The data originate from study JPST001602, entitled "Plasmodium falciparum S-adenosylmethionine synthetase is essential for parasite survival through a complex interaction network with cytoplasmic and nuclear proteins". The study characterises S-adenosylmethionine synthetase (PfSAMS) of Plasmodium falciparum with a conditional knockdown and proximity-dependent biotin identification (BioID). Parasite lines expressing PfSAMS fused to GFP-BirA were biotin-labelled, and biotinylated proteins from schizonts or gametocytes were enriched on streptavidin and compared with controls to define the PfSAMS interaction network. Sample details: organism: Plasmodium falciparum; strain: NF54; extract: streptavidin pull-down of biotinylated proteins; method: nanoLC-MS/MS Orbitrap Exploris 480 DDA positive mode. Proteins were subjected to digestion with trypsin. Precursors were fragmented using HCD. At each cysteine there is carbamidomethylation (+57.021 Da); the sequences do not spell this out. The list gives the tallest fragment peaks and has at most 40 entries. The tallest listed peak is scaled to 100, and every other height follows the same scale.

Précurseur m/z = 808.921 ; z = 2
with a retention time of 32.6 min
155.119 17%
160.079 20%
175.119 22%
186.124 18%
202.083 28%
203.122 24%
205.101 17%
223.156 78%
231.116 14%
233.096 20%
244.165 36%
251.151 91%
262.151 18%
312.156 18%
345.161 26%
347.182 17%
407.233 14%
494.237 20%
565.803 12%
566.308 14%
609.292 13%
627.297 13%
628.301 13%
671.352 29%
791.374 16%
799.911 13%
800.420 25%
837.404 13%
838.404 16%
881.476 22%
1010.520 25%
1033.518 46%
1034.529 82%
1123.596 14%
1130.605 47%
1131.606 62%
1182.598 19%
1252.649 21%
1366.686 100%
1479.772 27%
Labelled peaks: y1 (175.119); a2 (223.156); b2 (251.151); y2 (262.151); b3-H2O (347.182); b4 (494.237); p-H2O^2 (799.911); b7 (837.404); y7 (881.476); y8 (1010.520); y9 (1123.596); y10 (1252.649); y11 (1366.686); y12 (1479.772)
Suggested sequence: HLNELETIIYESR
Confidence in the match: secure, 99%
Intensity explained: 42%
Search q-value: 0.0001
Neutral mass: 1615.827 Da
Residues the ladder does not order: I8-E11